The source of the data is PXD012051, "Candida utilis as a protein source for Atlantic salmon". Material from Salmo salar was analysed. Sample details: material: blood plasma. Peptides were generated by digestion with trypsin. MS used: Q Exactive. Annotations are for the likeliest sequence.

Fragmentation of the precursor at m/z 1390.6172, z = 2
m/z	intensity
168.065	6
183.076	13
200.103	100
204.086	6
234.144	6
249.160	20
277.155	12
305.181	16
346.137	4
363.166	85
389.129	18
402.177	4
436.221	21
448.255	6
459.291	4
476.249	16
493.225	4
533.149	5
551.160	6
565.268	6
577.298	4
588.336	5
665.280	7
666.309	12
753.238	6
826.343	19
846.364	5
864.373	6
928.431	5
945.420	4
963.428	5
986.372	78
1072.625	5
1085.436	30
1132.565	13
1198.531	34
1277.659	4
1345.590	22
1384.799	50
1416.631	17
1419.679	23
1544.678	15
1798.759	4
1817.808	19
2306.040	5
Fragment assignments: 183.08 b2-NH3+ | 200.10 b2+ | 234.14 y2+ | 249.16 YI-CO internal | 277.16 YI internal | 305.18 y3+ | 346.14 b3-NH3+ | 363.17 b3+ | 389.13 TDGD internal | 402.18 C(cam)IQ internal | 436.22 y4+ | 448.26 a4+ | 476.25 b4+ | 493.23 YITD internal | 551.16 C(cam)C(cam)TE internal | 565.27 y5+ | 577.30 b5+ | 666.31 y6+ | 826.34 y7+ | 846.36 b8-H2O+ | 864.37 b8+ | 945.42 b9-H2O+ | 986.37 y8+ | 1085.44 y9+ | 1198.53 y10+ | 1345.59 y11+ | 1416.63 y12+ | 1544.68 y13+ | 1817.81 y15+
Rank 1: AQYITDGDVC(cam)IQAFLVC(cam)C(cam)TEMASK
ID confidence: secure, 99%
Matched intensity: 80%
Bond coverage: 18 of 23
Precursor neutral mass: 2779.220 Da
Order not fixed by the main ion series: A1-Q2, D6-D8, C10-I11, S23-K24